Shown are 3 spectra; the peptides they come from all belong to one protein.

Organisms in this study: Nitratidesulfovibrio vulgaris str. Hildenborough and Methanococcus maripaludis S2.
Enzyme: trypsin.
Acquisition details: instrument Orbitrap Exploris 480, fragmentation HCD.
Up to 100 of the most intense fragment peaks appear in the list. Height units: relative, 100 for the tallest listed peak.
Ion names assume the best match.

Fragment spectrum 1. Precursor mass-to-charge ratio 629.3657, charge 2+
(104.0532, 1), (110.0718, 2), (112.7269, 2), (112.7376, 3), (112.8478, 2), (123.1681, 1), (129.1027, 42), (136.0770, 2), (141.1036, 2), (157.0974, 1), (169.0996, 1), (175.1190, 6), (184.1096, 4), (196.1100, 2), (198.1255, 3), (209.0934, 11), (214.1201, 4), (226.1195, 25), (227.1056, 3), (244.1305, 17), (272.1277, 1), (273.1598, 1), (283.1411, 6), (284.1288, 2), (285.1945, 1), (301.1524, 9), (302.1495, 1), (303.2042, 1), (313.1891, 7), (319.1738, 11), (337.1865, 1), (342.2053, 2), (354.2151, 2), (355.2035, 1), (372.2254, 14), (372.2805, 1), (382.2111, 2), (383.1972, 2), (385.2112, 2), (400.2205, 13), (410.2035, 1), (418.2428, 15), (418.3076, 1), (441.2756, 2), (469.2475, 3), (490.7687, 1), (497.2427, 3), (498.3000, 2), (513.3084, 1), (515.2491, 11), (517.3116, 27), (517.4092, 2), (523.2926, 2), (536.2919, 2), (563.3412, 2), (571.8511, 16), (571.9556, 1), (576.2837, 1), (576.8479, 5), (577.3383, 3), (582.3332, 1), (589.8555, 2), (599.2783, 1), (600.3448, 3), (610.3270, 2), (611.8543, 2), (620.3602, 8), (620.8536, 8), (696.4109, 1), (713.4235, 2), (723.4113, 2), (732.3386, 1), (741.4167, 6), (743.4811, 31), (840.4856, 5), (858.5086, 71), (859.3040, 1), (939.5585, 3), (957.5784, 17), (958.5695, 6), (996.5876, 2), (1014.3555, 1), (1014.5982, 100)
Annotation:
| m/z | ion |
|---|---|
| 175.1190 | y1 +R |
| 319.1738 | y3 +GS |
| 418.2428 | y4 +V |
| 517.3116 | y5 +V |
| 743.4811 | y7 +LI |
| 858.5086 | y8 +D |
| 957.5784 | y9 +V |
| 1014.5982 | y10 +G |
| 571.8511 | y11 2+ +K |
| 244.1305 | b2 +DK |
| 301.1524 | b3 +G |
| 400.2205 | b4 +V |
| 515.2491 | b5 +D |
| 741.4167 | b7 +LI |
| 840.4856 | b8 +V |
| 939.5585 | b9 +V |
| 302.1495 | y3-NH3 |
| 563.3412 | y11-NH3 2+ |
| 226.1195 | b2-H2O |
| 227.1056 | b2-NH3 |
| 283.1411 | b3-H2O |
| 284.1288 | b3-NH3 |
| 382.2111 | b4-H2O |
| 383.1972 | b4-NH3 |
| 497.2427 | b5-H2O |
| 610.3270 | b6-H2O |
| 723.4113 | b7-H2O |
| 273.1598 | a3 |
| 372.2254 | a4 |
| 713.4235 | a7 |
| 620.3602 | prec-H2O 2+ |
| 620.8536 | prec-NH3 2+ |
| 129.1027 | internal-GV-CO |
| 157.0974 | internal-GV |
| 272.1277 | internal-GVD |
| 285.1945 | internal-KGV |
| 342.2053 | internal-DLI |
| 385.2112 | internal-GVDL |
| 441.2756 | internal-VDLI |
Peptide call: DKGVDLIVVGSR [99%]

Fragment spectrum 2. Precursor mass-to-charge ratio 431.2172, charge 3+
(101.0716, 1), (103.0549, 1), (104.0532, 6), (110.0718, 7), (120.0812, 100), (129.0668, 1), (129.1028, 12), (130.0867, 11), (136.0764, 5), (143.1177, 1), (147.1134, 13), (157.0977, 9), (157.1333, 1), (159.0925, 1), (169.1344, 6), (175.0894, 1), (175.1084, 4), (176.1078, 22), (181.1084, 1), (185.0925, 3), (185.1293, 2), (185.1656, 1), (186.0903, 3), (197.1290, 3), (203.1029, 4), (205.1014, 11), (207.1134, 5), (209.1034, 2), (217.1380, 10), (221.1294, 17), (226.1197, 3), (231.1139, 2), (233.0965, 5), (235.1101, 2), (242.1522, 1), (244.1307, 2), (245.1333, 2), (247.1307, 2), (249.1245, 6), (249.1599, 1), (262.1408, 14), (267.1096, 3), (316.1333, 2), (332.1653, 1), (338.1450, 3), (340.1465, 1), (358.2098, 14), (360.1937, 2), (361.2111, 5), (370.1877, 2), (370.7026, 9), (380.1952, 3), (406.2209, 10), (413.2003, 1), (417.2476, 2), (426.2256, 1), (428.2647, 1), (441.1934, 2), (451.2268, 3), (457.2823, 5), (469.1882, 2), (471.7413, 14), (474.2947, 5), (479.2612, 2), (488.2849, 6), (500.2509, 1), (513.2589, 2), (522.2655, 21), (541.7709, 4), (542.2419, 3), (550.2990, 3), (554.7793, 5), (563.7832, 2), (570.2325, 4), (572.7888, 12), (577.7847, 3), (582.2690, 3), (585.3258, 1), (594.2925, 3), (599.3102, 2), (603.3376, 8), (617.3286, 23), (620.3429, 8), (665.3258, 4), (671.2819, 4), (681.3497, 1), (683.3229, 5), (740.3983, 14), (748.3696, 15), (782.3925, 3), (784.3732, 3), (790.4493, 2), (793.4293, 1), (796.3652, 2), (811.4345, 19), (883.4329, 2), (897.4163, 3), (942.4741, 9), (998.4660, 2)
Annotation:
| m/z | ion |
|---|---|
| 147.1134 | y1 +K |
| 262.1408 | y2 +D |
| 361.2111 | y3 +V |
| 181.1084 | y3 2+ |
| 474.2947 | y4 +I |
| 603.3376 | y5 +E |
| 740.3983 | y6 +H |
| 370.7026 | y6 2+ |
| 811.4345 | y7 +A |
| 406.2209 | y7 2+ |
| 942.4741 | y8 +M |
| 471.7413 | y8 2+ |
| 522.2655 | y9 2+ +T |
| 572.7888 | y10 2+ +T |
| 249.1245 | b2 +FT |
| 129.1028 | y1-H2O |
| 130.0867 | y1-NH3 |
| 244.1307 | y2-H2O |
| 585.3258 | y5-H2O |
| 793.4293 | y7-H2O |
| 513.2589 | y9-H2O 2+ |
| 563.7832 | y10-H2O 2+ |
| 231.1139 | b2-H2O |
| 332.1653 | b3-H2O |
| 221.1294 | a2 |
| 175.1084 | internal-TT-CO |
| 185.0925 | internal-TT-H2O |
| 203.1029 | internal-TT |
| 205.1014 | internal-TM-CO |
| 209.1034 | internal-AH |
| 233.0965 | internal-TM |
| 267.1096 | internal-HE |
| 338.1450 | internal-AHE |
| 340.1465 | internal-MAH |
| 380.1952 | internal-HEI |
| 441.1934 | internal-TMAH |
| 469.1882 | internal-MAHE |
| 479.2612 | internal-HEIV |
| 104.0532 | Imm-M |
| 110.0718 | Imm-H |
| 120.0812 | Imm-F |
Peptide call: FTTMAHEIVDK [99%]
Looks chimeric with: AGLYVPGGK [z=2] - b2 129.0668, b3 242.1522, y4 358.2098, y5 457.2823, y6 620.3429, y8 790.4493

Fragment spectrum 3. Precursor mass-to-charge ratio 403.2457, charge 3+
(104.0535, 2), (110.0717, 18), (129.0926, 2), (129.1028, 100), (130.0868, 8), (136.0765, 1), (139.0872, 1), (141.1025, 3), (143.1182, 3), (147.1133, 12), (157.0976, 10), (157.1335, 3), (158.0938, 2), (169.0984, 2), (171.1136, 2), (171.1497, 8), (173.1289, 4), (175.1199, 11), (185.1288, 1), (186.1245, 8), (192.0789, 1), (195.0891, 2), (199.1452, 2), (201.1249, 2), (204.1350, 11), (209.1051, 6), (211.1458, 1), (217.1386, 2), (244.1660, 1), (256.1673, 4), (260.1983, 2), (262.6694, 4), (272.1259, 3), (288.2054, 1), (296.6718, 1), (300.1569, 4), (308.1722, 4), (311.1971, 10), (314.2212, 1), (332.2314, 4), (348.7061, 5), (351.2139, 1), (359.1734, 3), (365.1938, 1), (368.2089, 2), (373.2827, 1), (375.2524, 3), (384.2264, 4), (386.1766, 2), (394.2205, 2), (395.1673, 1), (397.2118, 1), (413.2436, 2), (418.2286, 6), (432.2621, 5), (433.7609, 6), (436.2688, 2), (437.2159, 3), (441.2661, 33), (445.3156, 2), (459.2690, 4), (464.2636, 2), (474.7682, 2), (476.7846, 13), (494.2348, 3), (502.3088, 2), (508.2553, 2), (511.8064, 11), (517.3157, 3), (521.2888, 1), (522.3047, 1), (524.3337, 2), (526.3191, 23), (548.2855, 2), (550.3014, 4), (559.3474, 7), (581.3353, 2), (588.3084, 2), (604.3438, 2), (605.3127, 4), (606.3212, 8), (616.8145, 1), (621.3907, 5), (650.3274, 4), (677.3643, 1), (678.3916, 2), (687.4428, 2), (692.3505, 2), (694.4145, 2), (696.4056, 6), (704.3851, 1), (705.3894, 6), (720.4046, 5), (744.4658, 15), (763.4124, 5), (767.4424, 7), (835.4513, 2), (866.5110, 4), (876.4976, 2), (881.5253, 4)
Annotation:
| m/z | ion |
|---|---|
| 147.1133 | y1 +K |
| 260.1983 | y2 +L |
| 373.2827 | y3 +L |
| 559.3474 | y5 +GE |
| 696.4056 | y6 +H |
| 348.7061 | y6 2+ |
| 767.4424 | y7 +A |
| 384.2264 | y7 2+ |
| 866.5110 | y8 +V |
| 433.7609 | y8 2+ |
| 511.8064 | y10 2+ +GV |
| 186.1245 | b2 +GK |
| 835.4513 | b9 |
| 418.2286 | b9 2+ |
| 474.7682 | b10 2+ +L |
| 129.1028 | y1-H2O |
| 130.0868 | y1-NH3 |
| 678.3916 | y6-H2O |
| 169.0984 | b2-NH3 |
| 522.3047 | b11-H2O 2+ |
| 256.1673 | internal-GVV |
| 300.1569 | internal-GEL |
| 308.1722 | internal-VAH |
| 365.1938 | internal-VAHG |
| 395.1673 | internal-AHGE |
| 413.2436 | internal-GELL |
| 437.2159 | internal-HGEL |
| 110.0717 | Imm-H |
Peptide call: GKGVVAHGELLK [99%]

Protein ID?
Universal stress protein family (DVU_2100, Q72A97, Nitratidesulfovibrio vulgaris).

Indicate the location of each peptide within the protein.
FTTMAHEIVDK (56-66), GKGVVAHGELLK (73-84), DKGVDLIVVGSR (98-109).

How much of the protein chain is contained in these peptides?
The protein has 138 residues and they cover 35 of them (25%).